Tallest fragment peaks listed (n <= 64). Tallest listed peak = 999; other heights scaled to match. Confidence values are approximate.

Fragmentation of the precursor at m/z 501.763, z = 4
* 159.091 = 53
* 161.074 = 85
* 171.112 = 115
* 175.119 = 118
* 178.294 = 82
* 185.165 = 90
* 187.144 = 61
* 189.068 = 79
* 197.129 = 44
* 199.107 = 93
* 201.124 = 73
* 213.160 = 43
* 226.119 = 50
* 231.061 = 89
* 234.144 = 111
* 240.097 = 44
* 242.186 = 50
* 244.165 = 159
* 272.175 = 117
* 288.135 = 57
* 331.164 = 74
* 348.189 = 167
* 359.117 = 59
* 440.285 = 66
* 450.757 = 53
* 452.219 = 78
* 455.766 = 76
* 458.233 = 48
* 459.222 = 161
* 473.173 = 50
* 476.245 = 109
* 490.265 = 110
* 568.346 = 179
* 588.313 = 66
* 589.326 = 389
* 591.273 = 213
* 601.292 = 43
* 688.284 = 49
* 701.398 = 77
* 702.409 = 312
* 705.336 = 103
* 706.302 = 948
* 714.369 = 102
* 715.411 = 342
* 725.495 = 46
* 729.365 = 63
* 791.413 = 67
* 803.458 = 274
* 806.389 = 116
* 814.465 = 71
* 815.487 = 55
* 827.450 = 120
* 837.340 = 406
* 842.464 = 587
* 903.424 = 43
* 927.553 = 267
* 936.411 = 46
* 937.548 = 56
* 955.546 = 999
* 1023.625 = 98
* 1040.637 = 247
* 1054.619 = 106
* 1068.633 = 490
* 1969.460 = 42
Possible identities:
  IKKLEDDILVMDDQNSK | 99%
Molecular formula: C85H146N22O31S | Calculated mass: 2003.0245 Da | Explained intensity: 55% | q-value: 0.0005 | Protein match: Myosin-11 (Myh11, O08638) | Protein positions: 980-996 | Neutral mass: 2003.023 Da | Order not shown by the fragments: I1-K2, K3-D7, S16-K17
Fragment assignments: 234.144 is y2, 348.189 is y3, 476.245 is y4, 591.273 is y5, 706.302 is y6, 837.340 is y7, 936.411 is y8, 242.186 is b2, 842.464 is b7, 955.546 is b8, 1068.633 is b9, 331.164 is y3-NH3, 458.233 is y4-H2O, 459.222 is y4-NH3, 688.284 is y6-H2O, 937.548 is b8-H2O, 814.465 is a7, 927.553 is a8, 1040.637 is a9, 185.165 is internal-LV-CO, 213.160 is internal-LV, 231.061 is internal-DD

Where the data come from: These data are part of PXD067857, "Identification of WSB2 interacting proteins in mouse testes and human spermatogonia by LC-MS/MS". Species in the dataset: Homo sapiens and Mus musculus. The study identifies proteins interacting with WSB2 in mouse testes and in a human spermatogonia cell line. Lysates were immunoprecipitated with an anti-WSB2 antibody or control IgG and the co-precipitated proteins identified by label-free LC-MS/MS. The proteins underwent trypsin digestion. Acquired on Orbitrap Fusion Lumos. Fragment peaks have been charge-reduced to 1+ wherever their charge could be determined.